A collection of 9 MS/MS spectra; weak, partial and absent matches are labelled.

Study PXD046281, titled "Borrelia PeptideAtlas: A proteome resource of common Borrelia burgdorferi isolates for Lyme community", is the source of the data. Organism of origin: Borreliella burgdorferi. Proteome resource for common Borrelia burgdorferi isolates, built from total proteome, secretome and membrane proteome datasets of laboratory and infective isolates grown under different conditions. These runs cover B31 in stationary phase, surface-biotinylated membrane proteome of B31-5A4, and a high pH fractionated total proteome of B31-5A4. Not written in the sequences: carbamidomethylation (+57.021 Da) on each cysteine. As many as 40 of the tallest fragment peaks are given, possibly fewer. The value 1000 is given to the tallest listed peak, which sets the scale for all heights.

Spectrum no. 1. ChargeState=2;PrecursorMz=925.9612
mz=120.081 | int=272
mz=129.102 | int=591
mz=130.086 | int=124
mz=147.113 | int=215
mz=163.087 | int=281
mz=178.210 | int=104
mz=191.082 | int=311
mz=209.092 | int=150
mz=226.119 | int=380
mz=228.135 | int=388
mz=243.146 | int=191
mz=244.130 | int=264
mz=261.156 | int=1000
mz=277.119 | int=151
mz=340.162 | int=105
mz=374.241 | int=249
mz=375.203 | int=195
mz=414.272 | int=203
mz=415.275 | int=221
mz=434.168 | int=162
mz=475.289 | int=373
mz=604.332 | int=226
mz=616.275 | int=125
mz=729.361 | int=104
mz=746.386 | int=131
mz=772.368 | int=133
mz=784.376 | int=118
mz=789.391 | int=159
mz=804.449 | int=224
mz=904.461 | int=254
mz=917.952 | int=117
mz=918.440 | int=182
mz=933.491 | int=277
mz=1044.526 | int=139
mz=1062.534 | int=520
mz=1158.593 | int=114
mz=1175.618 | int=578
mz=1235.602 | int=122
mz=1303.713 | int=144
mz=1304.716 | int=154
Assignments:
120.08,immonium F
129.10,y1-H2O
130.09,y1-NH3
147.11,y1
228.14,IN internal
243.15,y2-H2O
244.13,y2-NH3
261.16,y2
374.24,y3
475.29,y4
604.33,y5
804.45,y7
933.49,y8
1044.53,y9-H2O
1062.53,y9
1158.59,y10-NH3
1175.62,y10
1303.71,y11
1304.72,y11 isotope
Proposed sequence: (ac)-FEN(deam)NKLEESLETINK
Confidence in the match: 0.70
Competing matches: (ac)-FENN(deam)KLEESLETINK, probability 0.15
Positional isomers that this scan does not fully resolve.

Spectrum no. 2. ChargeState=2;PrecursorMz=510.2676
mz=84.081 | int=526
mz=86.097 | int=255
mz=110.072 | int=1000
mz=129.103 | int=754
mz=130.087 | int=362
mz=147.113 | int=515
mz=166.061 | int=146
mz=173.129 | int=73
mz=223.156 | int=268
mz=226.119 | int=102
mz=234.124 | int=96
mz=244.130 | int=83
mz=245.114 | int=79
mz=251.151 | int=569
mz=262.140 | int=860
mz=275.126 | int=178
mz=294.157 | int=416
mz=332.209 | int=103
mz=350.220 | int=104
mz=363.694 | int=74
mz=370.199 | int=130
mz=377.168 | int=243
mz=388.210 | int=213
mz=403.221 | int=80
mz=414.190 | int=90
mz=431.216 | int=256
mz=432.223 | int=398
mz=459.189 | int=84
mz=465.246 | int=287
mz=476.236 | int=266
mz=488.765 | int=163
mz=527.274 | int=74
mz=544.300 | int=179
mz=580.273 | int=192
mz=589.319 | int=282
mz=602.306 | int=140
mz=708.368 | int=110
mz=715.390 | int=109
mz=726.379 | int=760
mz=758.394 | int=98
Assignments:
84.08,immonium K-NH3
86.10,immonium L/I
110.07,immonium H
129.10,y1-H2O
130.09,y1-NH3
147.11,y1
223.16,HL-CO internal
244.13,y2-H2O
245.11,y2-NH3
251.15,HL internal
262.14,y2
275.13,HH internal
350.22,HLV internal
363.69,y6 2+
370.20,b6-H2O 2+
377.17,y3
388.21,HHL internal
432.22,y7 2+
465.25,HLVD internal
476.24,y4
589.32,y5
708.37,y6-H2O
726.38,y6
Proposed sequence: (ac)-LHHLVDDK as its M+1 isotope
Confidence in the match: 0.90

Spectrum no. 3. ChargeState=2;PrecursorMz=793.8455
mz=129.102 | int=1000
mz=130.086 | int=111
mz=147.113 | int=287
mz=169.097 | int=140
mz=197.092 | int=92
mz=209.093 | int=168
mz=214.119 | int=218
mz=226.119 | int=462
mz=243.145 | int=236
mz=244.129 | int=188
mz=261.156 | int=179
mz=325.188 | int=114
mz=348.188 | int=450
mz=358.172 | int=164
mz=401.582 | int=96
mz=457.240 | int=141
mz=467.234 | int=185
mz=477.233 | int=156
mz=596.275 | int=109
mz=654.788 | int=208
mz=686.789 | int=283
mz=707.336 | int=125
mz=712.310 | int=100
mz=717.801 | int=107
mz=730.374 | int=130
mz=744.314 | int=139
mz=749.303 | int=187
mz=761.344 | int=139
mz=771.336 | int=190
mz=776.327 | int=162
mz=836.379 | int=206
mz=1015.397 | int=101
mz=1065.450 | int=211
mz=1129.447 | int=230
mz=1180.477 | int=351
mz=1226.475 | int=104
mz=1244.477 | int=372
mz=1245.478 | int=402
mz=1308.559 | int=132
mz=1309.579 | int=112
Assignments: none made
Proposed sequence: not identified

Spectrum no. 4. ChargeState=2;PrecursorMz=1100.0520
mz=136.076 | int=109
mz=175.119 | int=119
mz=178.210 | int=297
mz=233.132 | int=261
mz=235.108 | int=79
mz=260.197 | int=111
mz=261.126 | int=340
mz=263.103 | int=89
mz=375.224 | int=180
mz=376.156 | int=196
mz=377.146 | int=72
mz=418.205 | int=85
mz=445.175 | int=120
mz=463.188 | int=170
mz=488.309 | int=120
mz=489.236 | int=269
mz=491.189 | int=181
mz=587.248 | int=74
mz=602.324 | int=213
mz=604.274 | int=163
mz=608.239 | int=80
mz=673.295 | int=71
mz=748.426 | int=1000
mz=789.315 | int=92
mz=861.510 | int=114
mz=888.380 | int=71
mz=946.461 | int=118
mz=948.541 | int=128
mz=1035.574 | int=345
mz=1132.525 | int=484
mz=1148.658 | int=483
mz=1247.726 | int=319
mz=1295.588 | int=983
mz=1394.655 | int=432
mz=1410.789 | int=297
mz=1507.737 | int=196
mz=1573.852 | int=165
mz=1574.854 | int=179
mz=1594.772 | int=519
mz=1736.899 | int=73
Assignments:
136.08,immonium Y
233.13,a2
260.20,y2
261.13,b2
375.22,y3
376.16,b3
445.18,b4-H2O
463.19,b4
488.31,y4
489.24,PYID internal
602.32,PYIDL internal
608.24,b5-H2O
748.43,y6
789.32,b6
861.51,y7
888.38,b7-CH4SO
948.54,y8
1035.57,y9
1148.66,y10
1247.73,y11
1410.79,y12
1573.85,y13
1574.85,y13 isotope
Proposed sequence: M(ox)LDSYYYVLSSLPYIDLK
Confidence in the match: 0.99

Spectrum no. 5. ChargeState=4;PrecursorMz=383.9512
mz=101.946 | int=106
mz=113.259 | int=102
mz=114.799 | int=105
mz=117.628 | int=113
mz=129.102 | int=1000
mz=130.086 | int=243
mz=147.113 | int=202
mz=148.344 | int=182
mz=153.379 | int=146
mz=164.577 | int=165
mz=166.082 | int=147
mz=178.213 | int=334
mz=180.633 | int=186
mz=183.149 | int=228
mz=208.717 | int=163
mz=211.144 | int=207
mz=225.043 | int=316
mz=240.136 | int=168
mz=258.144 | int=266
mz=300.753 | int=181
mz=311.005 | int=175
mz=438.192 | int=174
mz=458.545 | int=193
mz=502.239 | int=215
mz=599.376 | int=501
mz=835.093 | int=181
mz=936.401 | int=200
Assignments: none made
Proposed sequence: unidentified

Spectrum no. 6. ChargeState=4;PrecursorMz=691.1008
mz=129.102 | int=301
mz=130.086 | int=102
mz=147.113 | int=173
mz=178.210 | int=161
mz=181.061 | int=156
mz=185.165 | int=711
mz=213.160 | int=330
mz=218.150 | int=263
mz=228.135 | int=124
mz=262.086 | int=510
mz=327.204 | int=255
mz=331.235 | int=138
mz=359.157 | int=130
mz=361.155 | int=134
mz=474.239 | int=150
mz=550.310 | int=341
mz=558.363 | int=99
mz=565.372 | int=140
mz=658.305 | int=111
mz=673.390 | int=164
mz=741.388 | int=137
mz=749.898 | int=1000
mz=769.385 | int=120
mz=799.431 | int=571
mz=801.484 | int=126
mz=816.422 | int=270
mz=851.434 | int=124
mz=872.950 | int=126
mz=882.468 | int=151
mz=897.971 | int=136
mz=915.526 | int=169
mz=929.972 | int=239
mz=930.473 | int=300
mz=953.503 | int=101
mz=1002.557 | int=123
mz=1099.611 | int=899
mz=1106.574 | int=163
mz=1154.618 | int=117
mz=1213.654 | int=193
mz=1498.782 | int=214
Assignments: none made
Proposed sequence: not identified

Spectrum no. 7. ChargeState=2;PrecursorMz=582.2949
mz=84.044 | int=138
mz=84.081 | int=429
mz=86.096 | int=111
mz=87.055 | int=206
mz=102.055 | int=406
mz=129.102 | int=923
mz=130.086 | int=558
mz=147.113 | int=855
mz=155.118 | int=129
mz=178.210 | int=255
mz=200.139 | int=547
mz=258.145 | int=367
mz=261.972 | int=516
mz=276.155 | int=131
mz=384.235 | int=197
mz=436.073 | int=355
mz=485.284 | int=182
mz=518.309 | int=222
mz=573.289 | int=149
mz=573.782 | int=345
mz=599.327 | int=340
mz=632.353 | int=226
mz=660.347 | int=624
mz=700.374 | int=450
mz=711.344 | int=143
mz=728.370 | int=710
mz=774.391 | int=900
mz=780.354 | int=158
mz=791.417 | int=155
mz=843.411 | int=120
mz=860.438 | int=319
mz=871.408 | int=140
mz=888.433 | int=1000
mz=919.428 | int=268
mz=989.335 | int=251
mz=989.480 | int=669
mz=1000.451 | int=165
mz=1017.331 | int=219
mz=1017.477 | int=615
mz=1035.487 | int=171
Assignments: none made
Proposed sequence: no peptide assigned

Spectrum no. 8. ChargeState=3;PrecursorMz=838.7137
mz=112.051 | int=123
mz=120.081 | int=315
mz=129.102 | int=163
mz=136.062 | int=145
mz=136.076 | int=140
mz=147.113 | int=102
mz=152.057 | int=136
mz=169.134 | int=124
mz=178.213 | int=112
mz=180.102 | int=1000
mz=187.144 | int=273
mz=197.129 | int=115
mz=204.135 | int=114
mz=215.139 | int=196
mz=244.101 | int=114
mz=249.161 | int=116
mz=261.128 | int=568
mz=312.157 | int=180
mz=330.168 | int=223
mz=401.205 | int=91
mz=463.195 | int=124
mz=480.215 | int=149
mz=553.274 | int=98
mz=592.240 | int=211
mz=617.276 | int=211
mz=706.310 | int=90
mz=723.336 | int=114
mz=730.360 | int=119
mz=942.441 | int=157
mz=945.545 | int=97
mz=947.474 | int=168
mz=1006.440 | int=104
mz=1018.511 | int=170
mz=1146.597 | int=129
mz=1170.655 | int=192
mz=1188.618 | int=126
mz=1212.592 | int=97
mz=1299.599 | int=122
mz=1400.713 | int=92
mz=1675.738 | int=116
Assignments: none made
Proposed sequence: unassigned

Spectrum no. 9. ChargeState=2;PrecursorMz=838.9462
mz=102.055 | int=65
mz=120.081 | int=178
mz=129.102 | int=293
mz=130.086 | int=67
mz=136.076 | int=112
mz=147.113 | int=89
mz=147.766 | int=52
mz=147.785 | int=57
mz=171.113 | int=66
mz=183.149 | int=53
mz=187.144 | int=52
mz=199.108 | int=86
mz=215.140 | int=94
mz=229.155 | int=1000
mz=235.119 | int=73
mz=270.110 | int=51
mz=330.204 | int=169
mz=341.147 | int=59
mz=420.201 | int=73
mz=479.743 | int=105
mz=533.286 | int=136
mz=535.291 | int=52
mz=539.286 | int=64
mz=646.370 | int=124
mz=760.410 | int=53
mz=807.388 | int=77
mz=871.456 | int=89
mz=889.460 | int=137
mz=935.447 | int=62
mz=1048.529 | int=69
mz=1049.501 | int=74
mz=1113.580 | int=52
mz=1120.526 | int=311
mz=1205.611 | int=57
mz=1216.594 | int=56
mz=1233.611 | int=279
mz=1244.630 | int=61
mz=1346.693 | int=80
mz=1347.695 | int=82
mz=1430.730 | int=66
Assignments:
102.06,immonium E
171.11,TP-CO internal
187.14,IT-CO internal
199.11,TP internal
215.14,IT internal
229.16,y2
235.12,PH internal
330.20,y3
420.20,b4
533.29,b5
646.37,b6
760.41,b7
871.46,b8-H2O
889.46,b8
1120.53,b10
1205.61,a11
1216.59,b11-NH3
1233.61,b11
1346.69,b12
1347.70,b12 isotope
1430.73,b13-NH3
Proposed sequence: NAPHLINECALITPI as its M+1 isotope
Confidence in the match: 0.99